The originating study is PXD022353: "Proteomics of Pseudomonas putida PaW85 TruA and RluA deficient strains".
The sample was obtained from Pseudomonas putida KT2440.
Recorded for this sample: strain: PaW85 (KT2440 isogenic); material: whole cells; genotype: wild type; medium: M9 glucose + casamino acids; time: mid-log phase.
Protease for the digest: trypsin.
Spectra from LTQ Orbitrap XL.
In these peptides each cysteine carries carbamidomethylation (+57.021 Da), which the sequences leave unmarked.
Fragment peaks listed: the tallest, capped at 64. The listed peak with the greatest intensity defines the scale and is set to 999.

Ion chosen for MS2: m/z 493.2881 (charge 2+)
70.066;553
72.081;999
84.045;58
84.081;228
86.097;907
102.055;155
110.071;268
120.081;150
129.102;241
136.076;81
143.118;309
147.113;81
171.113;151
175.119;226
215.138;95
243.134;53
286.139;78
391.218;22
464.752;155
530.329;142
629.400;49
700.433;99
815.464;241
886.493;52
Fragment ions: y1 +R at 175.119, y4 +LEL at 530.329, y5 +V at 629.400, y6 +A at 700.433, y7 +D at 815.464, y8 +A at 886.493, b2 +VA at 171.113, b3 +D at 286.139, a2 at 143.118, int LE-CO at 215.138, int LE at 243.134, Imm-V at 72.081, Imm-E-H2O at 84.045, Imm-L/I at 86.097, Imm-E at 102.055
Putative IDs:
  VADAVLELR [95%]
PTMs: none; Elemental formula: C43H76N12O14; Monoisotopic mass: 984.5604 Da; Protein's organism: Pseudomonas putida; Measured neutral mass: 984.562 Da